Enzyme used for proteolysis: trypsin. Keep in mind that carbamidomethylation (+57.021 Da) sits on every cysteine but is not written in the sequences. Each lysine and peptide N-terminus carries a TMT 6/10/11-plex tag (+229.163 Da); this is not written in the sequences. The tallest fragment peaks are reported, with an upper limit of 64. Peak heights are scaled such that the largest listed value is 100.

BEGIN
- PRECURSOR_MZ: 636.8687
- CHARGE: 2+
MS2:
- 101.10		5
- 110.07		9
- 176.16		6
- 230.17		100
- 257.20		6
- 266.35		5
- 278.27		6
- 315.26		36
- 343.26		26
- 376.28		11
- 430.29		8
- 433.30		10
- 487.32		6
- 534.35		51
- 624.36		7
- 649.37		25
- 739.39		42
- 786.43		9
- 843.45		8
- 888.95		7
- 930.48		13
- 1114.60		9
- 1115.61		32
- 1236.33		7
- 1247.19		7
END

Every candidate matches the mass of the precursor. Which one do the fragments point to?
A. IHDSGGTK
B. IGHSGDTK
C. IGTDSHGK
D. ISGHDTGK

Option: D; peptide: ISGHDTGK.

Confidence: 0.99
Annotated peaks:
mz,ion
230.17,tag ion
534.35,y3
739.39,b5
315.26,a1
343.26,b1
649.37,y4
930.48,y7
376.28,y1
433.30,y2
786.43,y5
110.07,immonium H
430.29,b2
843.45,y6
624.36,b4
487.32,b3